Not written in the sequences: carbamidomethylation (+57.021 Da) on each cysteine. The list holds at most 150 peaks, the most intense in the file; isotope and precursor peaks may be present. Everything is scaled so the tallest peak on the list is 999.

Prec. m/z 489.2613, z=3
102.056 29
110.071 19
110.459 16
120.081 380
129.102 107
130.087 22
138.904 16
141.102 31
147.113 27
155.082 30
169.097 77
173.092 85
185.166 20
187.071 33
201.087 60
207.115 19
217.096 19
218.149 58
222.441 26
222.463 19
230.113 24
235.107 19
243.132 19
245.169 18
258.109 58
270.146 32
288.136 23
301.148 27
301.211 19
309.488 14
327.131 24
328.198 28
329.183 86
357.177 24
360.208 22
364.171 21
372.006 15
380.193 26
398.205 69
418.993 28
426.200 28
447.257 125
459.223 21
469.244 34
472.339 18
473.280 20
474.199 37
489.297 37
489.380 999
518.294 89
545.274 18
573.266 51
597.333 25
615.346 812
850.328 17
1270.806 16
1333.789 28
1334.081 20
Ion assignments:
615.346	y6+
120.081	imm. F
447.257	y4+
129.102	y1-H2O+
518.294	y5+
329.183	y3-NH3+
173.092	a2+
169.097	int. PA
398.205	int. PATQ
201.087	b2+
218.149	y2+
258.109	b3+
573.266	b6-H2O+
469.244	int. PATQA
187.071	int. EG
270.146	int. PAT
141.102	int. PA-CO
102.056	imm. E
328.198	y3-H2O+
301.148	int. ATQ
147.113	y1+
597.333	y6-H2O+
357.177	b4+
230.113	a3+
130.087	y1-NH3+
235.107	int. FS
207.115	int. FS-CO
217.096	int. FS-H2O
Proposed sequence: AEGVFSFLPATQAK
Confidence in the match: 0.99
Mods: none
Elemental formula: C68H104N16O20
Precursor mass error: +0.5 ppm
Matched intensity: 60%
Bond coverage: 8 of 13
From protein: Mitochondrial outer membrane protein porin (BJF96_g2586, A0A2J8DCR5)
Location: 96-109
Taxon: Verticillium dahliae

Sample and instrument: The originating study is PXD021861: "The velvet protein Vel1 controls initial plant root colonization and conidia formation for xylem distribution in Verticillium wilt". The sample was taken from Verticillium dahliae JR2. Recorded for this sample: strain: JR2; material: mycelium; medium: potato dextrose medium; time: 72 h growth; extract: GFP-Trap affinity pull-down. Proteolysis was carried out with trypsin. Spectra were acquired on Q Exactive HF. Fragment peaks have been charge-reduced to 1+ wherever their charge could be determined.